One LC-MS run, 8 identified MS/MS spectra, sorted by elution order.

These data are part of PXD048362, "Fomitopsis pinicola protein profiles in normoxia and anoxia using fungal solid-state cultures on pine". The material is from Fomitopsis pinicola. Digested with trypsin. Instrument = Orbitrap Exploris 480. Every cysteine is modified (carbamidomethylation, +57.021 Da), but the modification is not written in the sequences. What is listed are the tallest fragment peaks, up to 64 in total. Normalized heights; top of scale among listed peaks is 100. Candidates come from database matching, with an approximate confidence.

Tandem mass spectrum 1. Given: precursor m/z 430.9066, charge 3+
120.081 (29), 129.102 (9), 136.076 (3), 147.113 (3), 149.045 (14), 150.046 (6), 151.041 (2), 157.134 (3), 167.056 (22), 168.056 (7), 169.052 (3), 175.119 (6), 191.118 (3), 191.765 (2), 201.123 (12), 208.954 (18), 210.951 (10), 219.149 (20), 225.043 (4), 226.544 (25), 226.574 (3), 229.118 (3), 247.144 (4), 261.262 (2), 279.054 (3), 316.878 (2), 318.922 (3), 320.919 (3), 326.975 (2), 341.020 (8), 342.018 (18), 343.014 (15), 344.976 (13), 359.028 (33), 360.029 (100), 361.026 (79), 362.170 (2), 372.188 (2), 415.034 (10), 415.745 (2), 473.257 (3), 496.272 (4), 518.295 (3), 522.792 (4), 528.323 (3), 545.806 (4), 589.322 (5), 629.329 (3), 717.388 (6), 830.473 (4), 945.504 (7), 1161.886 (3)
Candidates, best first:
- VFVDLAQKQDK (confidence 0.99)
Fragment annotation:
immonium F 120.081
a2 219.149
y1-H2O 129.102
y8 945.504
y6 717.388
y7 830.473
y9 2+ 522.792
b2 247.144
y1 147.113
y4 518.295
y5-NH3 629.329
y8 2+ 473.257
y7 2+ 415.745
y3-H2O 372.188

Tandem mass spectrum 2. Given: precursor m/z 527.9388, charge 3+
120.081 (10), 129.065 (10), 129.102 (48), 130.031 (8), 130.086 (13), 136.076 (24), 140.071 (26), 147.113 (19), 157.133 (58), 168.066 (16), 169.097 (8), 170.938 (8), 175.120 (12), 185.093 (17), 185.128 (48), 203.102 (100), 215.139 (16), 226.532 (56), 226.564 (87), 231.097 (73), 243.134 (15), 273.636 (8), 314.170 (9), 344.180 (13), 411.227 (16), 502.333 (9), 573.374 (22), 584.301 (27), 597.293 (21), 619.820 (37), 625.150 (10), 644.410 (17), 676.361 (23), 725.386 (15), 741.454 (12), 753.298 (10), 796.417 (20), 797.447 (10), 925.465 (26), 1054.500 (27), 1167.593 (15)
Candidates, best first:
- TEIALEEAKADYTK (confidence 0.99)
Fragment annotation:
a2 203.102
b2 231.097
int IA-CO 157.133
int IA 185.128
y1-H2O 129.102
y11 2+ 619.820
y9 1054.500
y10 2+ 584.301
y8 925.465
immonium Y 136.076
y12 2+ 676.361
y5 597.293
y7 796.417
y1 147.113
int EI-CO 215.139
y3 411.227
y10 1167.593
int EI 243.134
y6 725.386
y1-NH3 130.086
b3 344.180
int EIA 314.170

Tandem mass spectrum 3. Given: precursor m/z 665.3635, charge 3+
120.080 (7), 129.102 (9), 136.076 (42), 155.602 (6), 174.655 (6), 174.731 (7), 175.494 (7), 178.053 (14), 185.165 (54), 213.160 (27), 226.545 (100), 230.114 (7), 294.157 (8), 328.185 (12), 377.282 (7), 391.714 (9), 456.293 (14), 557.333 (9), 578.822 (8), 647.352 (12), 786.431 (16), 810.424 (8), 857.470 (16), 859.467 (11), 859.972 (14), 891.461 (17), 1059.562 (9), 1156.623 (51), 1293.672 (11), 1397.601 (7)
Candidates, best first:
- LVDLLM(ox)HPSTSVQTPALR (confidence 0.90)
Fragment annotation:
a2 185.165
y11 1156.623
b2 213.160
y16 2+ 891.461
y16-CH4SO 2+ isotope 859.972
y4 456.293
y12 2+ 647.352
b3 328.185
y12 1293.672
y16-CH4SO 2+ 859.467
y5 557.333
y10 1059.562
y11 2+ 578.822
int QT 230.114

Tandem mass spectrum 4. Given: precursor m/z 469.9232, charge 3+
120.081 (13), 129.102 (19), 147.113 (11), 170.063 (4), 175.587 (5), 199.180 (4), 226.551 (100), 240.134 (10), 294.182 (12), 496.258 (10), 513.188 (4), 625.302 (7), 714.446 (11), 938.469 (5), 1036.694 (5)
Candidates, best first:
- VEKIEALEAMFK (confidence 0.90)
Fragment annotation:
y1-H2O 129.102
immonium F 120.081
y2 294.182
y1 147.113
y4 496.258
y5 625.302
y8 938.469

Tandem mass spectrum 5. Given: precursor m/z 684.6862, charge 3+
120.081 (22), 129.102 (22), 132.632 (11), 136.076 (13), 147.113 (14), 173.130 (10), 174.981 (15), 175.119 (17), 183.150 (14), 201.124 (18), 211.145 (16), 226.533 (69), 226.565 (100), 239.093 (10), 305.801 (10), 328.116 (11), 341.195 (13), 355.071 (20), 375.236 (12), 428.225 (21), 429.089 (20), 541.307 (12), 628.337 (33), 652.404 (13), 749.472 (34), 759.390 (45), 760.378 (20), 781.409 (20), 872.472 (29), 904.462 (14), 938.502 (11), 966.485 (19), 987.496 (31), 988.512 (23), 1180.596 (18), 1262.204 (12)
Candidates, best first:
- IPIDVNEANVDLMSLSGHK (confidence 0.99)
Fragment annotation:
y7 759.390
y6 628.337
y9 987.496
y8 872.472
y1-H2O 129.102
y4 428.225
b7 781.409
b9 966.485
b11 1180.596
b2 211.145
a2 183.150
y1 147.113
y3 341.195
y5 541.307
a9 938.502

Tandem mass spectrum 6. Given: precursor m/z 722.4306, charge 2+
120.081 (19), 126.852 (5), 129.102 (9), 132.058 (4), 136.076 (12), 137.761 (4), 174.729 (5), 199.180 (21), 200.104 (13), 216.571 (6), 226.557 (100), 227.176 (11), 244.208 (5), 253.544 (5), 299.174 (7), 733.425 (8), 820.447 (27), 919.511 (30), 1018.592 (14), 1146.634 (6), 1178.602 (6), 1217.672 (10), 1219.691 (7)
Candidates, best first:
- LIAQVVSSVTASLR (confidence 0.90)
Fragment annotation:
y9 919.511
y8 820.447
a2 199.180
y10 1018.592
b2 227.176
y12 1217.672
y7 733.425
y11 1146.634

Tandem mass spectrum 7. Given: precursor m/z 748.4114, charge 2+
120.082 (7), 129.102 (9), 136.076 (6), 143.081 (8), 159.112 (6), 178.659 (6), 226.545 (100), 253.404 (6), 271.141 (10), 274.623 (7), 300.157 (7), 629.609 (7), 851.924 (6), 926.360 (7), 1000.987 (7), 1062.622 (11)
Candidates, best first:
- AAQYLQVYLDALK (confidence 0.90)
Fragment annotation:
y9 1062.622
b3 271.141
y1-H2O 129.102
b2 143.081
immonium Y 136.076

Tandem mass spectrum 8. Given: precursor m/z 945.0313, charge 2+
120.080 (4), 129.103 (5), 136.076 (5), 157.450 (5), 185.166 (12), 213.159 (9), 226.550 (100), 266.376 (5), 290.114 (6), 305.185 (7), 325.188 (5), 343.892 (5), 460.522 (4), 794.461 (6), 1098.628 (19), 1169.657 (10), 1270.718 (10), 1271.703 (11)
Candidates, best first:
- LVGSYVTAPLNWAVITGK (confidence 0.90)
Fragment annotation:
y10 1098.628
a2 185.166
y11 1169.657
y12 1270.718
b2 213.159
y3 305.185
int PLN 325.188
y1-H2O 129.103
immonium Y 136.076